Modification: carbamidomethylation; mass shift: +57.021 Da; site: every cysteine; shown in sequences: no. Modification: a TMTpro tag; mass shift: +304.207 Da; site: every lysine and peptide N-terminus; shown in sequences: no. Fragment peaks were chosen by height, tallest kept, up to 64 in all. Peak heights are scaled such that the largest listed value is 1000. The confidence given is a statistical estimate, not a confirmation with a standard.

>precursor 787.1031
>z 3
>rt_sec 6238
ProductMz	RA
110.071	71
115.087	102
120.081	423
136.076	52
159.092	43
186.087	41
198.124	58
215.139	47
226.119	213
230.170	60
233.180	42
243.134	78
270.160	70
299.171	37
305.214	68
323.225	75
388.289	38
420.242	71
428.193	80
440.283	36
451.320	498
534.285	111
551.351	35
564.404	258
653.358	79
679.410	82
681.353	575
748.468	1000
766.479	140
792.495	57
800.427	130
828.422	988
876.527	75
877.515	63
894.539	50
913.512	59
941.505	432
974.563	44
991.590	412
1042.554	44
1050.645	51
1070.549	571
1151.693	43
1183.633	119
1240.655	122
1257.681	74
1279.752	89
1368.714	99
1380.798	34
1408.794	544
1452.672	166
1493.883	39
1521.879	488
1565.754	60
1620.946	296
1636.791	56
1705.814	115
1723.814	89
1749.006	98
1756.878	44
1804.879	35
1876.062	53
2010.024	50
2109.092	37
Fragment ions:
m/z 120.08: imm(F)
m/z 159.09: imm(W)
m/z 186.09: int(GQ)
m/z 198.12: int(QP-28)
m/z 215.14: int(IE-28)
m/z 226.12: int(QP)
m/z 243.13: int(IE)
m/z 299.17: int(LGQ)
m/z 305.21: tag ion
m/z 420.24: b1
m/z 428.19: int(PQW[+15.9949])
m/z 451.32: y1
m/z 534.29: b2
m/z 564.40: y2
m/z 653.36: a3
m/z 681.35: b3
m/z 748.47: y3-18
m/z 766.48: y3
m/z 800.43: a4
m/z 828.42: b4
m/z 876.53: y4-18
m/z 877.52: y4-17
m/z 894.54: y4
m/z 913.51: y12^2
m/z 941.51: b5
m/z 974.56: y5-17
m/z 991.59: y5
m/z 1042.55: a6
m/z 1070.55: b6
m/z 1183.63: b7
m/z 1240.66: b8
m/z 1368.71: b9
Match: DNFFIELGQPQW[+15.9949]LK
Confidence: 90%
Backbone bonds with an ion: 13 of 13
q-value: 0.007
From protein: Sodium/calcium exchanger 2 (Slc8a2, P48768)
Neutral mass: 2358.287 Da
Order not fixed by the main ion series: none

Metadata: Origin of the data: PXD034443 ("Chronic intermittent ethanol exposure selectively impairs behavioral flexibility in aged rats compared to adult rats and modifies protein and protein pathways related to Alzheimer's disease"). The analysed material came from Rattus norvegicus. Sample details: material: hippocampus; time: young adult (8 weeks old at start); tmt mix: ethanol gavage and water gavage rats; fraction: 9. Enzyme used for proteolysis: trypsin. Data acquired on Q Exactive HF.